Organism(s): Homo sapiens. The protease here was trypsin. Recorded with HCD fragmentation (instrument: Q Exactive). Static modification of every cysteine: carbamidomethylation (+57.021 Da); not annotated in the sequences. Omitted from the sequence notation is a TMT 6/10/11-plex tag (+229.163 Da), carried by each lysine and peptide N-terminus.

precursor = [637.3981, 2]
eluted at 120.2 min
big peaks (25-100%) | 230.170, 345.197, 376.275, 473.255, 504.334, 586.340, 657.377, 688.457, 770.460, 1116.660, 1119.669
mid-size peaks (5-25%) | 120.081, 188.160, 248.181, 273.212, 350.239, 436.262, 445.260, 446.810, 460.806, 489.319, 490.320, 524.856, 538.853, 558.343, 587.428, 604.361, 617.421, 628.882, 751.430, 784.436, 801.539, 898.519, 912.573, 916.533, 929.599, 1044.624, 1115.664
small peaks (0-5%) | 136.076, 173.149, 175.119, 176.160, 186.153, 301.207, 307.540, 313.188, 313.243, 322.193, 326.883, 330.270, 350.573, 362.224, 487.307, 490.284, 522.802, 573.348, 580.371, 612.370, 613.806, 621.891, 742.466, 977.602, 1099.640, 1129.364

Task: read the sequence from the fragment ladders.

Precursor neutral mass is 1272.782 Da (m/z 637.3981, charge state 2+).

y series, C-terminal residue first, counted from water plus a proton (19.018):
y1 376.275: +357.257 = K(+229.16)
y2 504.334: +128.059 = Q
y3 617.421: +113.087 = L/I
y4 688.457: +71.036 = A
y5 801.539: +113.082 = L/I
y6 929.599: +128.060 = Q
Going from the last y ion to the whole peptide (MH+): 344.19 = D with the terminal +229.16

b ladder from the N-terminus, baseline proton = 1.007:
b1 345.197: +344.190 = D with the terminal +229.16
b2 473.255: +128.058 = Q
b3 586.340: +113.085 = L/I
b4 657.377: +71.037 = A
b5 770.460: +113.083 = L/I
b6 898.519: +128.059 = Q
Gap between the last b ion and the whole peptide (MH+, less water): 357.26 = K(+229.16)

Spectrum assigned to DQLAIQK (calc. 1272.781 Da). The steps do not tell L from I, so the letters chosen there are not shown by the ladders.

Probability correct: 99%
Labelled peaks:
230.17  intact tag
313.19  int QLA
345.20  b1
376.28  y1
445.26  a2
473.26  b2
487.31  y2-NH3
504.33  y2
558.34  a3
586.34  b3
617.42  y3
628.88  prec-NH3 2+
657.38  b4
688.46  y4
742.47  a5
770.46  b5
801.54  y5
898.52  b6
912.57  y6-NH3
929.60  y6